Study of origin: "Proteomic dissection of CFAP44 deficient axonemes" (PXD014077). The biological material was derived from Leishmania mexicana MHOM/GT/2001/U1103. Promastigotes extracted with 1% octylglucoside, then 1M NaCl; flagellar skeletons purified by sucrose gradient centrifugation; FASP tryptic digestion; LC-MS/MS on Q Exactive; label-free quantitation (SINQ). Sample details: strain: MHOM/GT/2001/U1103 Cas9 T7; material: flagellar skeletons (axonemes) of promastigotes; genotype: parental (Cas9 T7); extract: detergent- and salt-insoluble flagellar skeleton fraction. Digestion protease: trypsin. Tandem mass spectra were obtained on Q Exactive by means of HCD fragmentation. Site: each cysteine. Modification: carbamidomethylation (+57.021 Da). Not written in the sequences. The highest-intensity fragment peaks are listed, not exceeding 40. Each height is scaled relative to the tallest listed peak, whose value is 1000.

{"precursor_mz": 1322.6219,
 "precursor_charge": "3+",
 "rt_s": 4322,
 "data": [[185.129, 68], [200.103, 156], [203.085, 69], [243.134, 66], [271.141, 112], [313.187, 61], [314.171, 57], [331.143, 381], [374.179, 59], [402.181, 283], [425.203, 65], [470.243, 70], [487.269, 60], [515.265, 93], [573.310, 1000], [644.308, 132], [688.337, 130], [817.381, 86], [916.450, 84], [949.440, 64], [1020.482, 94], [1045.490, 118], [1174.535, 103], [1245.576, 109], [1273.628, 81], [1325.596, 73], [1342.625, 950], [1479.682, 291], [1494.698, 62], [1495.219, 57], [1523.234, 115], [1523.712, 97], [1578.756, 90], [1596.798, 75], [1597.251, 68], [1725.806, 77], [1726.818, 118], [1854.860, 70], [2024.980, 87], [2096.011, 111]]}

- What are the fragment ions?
  573.310 is y5, 688.337 is y6, 817.381 is y7, 916.450 is y8, 1045.490 is y9, 1174.535 is y10, 1245.576 is y11, 1342.625 is y12, 1479.682 is y13, 1578.756 is y14, 1725.806 is y15, 1854.860 is y16, 2024.980 is y18, 2096.011 is y19, 203.085 is b2, 331.143 is b3, 402.181 is b4, 515.265 is b5, 644.308 is b6, 1325.596 is y12-NH3, 487.269 is a5, 185.129 is int. AL, 200.103 is int. AQ, 243.134 is int. LE, 271.141 is int. AQA, 313.187 is int. QAL, 314.171 is int. ALE, 1726.818 is y15 isotope

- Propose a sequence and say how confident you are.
  MAQALEMFGPTEDALHQAGIEFVHPAEEVEDGNLNR
Estimated confidence: 0.99